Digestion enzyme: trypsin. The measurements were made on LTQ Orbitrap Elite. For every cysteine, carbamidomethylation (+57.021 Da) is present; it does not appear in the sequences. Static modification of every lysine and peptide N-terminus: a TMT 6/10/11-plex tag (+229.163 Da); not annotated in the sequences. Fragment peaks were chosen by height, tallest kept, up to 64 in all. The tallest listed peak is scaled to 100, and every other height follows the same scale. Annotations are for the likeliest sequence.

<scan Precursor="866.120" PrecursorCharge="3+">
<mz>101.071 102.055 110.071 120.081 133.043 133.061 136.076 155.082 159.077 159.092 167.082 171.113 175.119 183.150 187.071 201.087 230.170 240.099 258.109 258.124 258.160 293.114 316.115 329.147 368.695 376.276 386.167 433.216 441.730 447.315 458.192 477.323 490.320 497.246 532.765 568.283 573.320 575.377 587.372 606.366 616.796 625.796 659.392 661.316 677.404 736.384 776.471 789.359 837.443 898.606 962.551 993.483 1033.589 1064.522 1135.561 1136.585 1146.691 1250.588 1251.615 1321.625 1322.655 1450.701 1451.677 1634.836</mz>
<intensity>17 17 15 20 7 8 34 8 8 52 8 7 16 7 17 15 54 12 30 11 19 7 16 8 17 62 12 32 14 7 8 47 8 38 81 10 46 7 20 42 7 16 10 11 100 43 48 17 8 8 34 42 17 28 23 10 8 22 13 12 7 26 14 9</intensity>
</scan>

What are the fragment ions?
| m/z | ion |
|---|---|
| 376.276 | y(1) +K |
| 477.323 | y(2) +T |
| 606.366 | y(3) +E |
| 677.404 | y(4) +A |
| 776.471 | y(5) +V |
| 962.551 | y(6) +W |
| 1033.589 | y(7) +A |
| 573.320 | b(3) +SQQ |
| 736.384 | b(4) +Y |
| 993.483 | b(6) +EQ |
| 1064.522 | b(7) +A |
| 1135.561 | b(8) +A |
| 1250.588 | b(9) +D |
| 1321.625 | b(10) +A |
| 659.392 | y(4)-18 |
| 159.077 | int(AD-28) |
| 171.113 | int(VA) |
| 187.071 | int(AD) |
| 201.087 | int(AE) |
| 240.099 | int(EQ-18) |
| 258.109 | int(EQ) |
| 258.124 | int(AW) |
| 293.114 | int(YE) |
| 316.115 | int(DAE) |
| 329.147 | int(EQA) |
| 386.167 | int(QAAD) |
| 101.071 | imm Q |
| 102.055 | imm E |
| 136.076 | imm Y |
| 159.092 | imm W |
| 230.170 | whole tag |

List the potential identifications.
SQQYEQAADAELAWVAETK
P(correct): 0.99

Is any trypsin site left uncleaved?
None present.